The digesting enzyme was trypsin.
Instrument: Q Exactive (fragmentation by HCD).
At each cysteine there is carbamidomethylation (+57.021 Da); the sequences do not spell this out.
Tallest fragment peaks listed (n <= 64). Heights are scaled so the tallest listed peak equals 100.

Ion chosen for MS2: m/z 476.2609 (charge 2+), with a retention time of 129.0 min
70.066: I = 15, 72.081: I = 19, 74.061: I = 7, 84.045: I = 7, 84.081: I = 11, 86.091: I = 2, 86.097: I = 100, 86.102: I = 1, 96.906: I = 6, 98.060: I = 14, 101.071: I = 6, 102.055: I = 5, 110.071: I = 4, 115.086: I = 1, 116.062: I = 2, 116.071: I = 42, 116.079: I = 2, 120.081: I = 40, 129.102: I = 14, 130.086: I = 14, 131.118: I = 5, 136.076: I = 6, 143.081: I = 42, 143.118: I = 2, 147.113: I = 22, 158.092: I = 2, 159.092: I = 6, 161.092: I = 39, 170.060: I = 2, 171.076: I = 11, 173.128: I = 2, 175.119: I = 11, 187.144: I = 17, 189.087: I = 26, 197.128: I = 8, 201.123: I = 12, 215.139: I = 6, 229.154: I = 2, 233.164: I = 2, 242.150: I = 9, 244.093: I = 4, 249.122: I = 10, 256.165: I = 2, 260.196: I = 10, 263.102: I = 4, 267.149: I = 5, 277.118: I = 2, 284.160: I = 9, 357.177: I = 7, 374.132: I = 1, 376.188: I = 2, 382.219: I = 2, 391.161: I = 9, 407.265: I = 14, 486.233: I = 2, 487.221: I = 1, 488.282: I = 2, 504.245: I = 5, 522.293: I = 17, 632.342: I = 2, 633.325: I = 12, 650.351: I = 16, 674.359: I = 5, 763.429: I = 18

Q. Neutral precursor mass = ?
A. Taking the proton mass 1.00728 off the m/z and then multiplying by 2 gives 950.507 Da.

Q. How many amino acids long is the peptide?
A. Peptide length = 8 residues.

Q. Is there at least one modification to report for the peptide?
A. Nope.

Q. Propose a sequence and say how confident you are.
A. STLQDFLK
Estimated probability: 99%
Alternative assignments: n/a

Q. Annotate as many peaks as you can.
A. 74.061 immonium T, 84.045 immonium Q-NH3, 84.081 immonium K-NH3, 86.097 immonium L/I, 101.071 immonium Q, 120.081 immonium F, 129.102 y1-H2O+, 130.086 y1-NH3+, 147.113 y1+, 161.092 a2+, 171.076 b2-H2O+, 187.144 int. TL-CO, 189.087 b2+, 197.128 int. TL-H2O, 215.139 int. TL, 242.150 int. LQ, 244.093 int. QD, 260.196 y2+, 263.102 int. DF, 284.160 b3-H2O+, 357.177 int. LQD, 376.188 int. DFL, 382.219 y6++, 391.161 int. QDF, 407.265 y3+, 504.245 int. LQDF, 522.293 y4+, 632.342 y5-H2O+, 633.325 y5-NH3+, 650.351 y5+, 763.429 y6+

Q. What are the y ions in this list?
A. y1, y2, y3, y4, y5 and y6.

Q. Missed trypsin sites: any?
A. No, none.

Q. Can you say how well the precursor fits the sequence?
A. The theoretical m/z is 476.2609, which gives an error of -0.1 ppm.